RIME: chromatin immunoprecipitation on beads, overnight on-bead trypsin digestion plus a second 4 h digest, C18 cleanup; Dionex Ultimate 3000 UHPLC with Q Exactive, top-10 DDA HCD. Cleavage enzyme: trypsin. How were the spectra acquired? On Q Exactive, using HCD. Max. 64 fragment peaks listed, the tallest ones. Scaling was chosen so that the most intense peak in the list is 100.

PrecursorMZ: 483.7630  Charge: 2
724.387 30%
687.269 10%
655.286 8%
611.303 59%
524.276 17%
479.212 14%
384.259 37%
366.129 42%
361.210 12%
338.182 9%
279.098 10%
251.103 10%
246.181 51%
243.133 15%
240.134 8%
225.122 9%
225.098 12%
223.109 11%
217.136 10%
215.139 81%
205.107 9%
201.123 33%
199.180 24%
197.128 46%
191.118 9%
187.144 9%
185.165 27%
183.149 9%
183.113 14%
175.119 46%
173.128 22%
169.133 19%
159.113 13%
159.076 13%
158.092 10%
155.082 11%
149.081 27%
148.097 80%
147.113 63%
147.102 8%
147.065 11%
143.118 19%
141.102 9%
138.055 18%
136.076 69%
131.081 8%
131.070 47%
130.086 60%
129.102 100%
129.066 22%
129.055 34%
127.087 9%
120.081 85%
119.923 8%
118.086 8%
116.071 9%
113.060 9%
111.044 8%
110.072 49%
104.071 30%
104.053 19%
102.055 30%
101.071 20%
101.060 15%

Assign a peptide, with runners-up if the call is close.
EIISYDVK 99%

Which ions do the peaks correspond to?
129.102: y(1)-H2O | 215.139: a(2) | 136.076: Y immonium | 147.113: y(1) | 130.086: y(1)-NH3 | 611.303: y(5) | 246.181: y(2) | 366.129: int(SYD) | 724.387: y(6) | 102.055: a(1) | 524.276: y(4) | 243.133: b(2) | 479.212: int(ISYD) | 361.210: y(3) | 225.122: b(2)-H2O

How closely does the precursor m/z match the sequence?
The theoretical m/z is 483.7608, which gives an error of +4.6 ppm.

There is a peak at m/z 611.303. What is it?
m/z 611.303 is due to y(5), that is, the last 5 residues (SYDVK), charge 1+.